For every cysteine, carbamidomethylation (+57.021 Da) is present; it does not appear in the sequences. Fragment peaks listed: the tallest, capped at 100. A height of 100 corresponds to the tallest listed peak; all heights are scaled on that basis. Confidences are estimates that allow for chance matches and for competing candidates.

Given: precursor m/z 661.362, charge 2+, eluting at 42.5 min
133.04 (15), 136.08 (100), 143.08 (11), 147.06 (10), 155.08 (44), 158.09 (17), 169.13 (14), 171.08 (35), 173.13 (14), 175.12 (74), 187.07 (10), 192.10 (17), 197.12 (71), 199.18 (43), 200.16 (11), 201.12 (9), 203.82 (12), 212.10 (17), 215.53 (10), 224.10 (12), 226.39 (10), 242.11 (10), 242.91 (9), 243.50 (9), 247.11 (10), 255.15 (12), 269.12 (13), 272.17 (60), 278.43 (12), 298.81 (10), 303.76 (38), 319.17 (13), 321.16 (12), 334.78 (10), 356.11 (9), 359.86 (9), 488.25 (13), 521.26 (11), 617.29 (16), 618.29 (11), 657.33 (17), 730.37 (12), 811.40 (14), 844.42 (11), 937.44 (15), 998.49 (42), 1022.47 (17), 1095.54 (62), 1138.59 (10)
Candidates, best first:
- LIPGPNLESEPR [99%]
Mods: none
Intensity explained: 36%
Cleavages seen: 8 of 11
Protein match: Protein GOLM2 (GOLM2, F6W8V0)
Organism: Equus caballus
Order not shown by the fragments: G4-P5, S9-E10
Peak assignments: 175.12 = y1, 272.17 = y2, 488.25 = y4, 617.29 = y5, 730.37 = y6, 844.42 = y7, 998.49 = y9, 1095.54 = y10, 158.09 = y1-NH3, 255.15 = y2-NH3, 199.18 = a2, 269.12 = int. GPN

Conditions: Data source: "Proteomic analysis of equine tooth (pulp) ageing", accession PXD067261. Organism of origin: Equus caballus. Recorded for this sample: material: dental pulp of cheek tooth; extract: guanidine hydrochloride extract. enzyme=trypsin. Measured on Q Exactive HF.